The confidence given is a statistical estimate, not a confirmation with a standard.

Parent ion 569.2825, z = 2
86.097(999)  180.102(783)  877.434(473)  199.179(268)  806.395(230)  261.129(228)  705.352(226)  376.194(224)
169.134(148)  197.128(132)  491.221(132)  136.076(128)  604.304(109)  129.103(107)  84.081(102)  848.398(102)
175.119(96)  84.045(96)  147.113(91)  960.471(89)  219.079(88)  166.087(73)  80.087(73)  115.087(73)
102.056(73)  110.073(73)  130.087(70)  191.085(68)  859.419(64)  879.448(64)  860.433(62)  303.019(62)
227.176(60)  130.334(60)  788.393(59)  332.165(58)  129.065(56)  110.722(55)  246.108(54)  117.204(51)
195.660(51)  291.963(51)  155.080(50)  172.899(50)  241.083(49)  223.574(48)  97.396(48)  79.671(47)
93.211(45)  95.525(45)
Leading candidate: IM(ox)ATTIDNSR
Posterior probability: 0.99
Other contenders: none close
Modifications: oxidation on M2; Elemental formula: C45H80N14O18S; Error: +0.8 ppm; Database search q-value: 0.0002; Protein: Keratin, type I cytoskeletal 15 (KRT15, P19012); Position in protein: 167-176; Taxon: Homo sapiens
Fragment annotation: 86.097 -> imm(L/I); 175.119 -> y1; 191.085 -> internal-M(ox)A-CO; 197.128 -> b2-CH4SO; 219.079 -> internal-M(ox)A; 261.129 -> b2; 332.165 -> b3; 376.194 -> y3; 491.221 -> y4; 604.304 -> y5; 705.352 -> y6; 788.393 -> y7-H2O; 806.395 -> y7; 859.419 -> y8-H2O; 877.434 -> y8; 960.471 -> y9-CH4SO

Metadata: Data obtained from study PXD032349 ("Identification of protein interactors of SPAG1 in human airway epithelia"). The sample was obtained from Homo sapiens. The protein sample was treated with trypsin for digestion. Mass spectrometer: Q Exactive HF. Fragmentation method: HCD.